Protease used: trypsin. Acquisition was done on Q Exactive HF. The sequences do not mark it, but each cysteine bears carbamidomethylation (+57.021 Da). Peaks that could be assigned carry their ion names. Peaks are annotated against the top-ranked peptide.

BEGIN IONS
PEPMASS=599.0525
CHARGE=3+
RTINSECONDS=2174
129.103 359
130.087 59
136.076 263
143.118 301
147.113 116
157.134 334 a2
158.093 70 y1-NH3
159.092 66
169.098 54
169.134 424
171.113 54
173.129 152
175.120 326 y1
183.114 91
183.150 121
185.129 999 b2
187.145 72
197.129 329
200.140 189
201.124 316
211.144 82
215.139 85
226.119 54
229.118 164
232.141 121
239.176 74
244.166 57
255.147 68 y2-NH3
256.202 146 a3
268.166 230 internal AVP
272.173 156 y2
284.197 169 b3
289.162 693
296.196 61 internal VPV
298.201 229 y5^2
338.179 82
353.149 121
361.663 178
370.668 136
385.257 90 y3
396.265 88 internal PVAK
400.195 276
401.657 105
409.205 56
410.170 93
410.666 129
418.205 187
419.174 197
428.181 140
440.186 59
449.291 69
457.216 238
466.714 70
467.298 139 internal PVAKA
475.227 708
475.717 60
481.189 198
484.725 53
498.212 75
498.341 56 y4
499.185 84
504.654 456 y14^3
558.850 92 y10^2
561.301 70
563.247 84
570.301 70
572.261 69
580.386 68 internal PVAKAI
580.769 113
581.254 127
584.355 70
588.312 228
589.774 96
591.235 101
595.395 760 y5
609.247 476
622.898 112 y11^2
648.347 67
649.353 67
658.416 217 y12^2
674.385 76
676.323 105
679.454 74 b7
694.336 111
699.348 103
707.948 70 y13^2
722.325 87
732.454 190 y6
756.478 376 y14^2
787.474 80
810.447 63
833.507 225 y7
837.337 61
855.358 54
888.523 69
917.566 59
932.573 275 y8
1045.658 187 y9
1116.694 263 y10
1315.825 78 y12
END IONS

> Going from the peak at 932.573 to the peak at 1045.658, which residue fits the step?
Measured gap 113.085 versus residue mass 113.084: a match to leucine or isoleucine (L/I).

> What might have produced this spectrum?
LAVPVAKAIVTHPLLPR (0.99)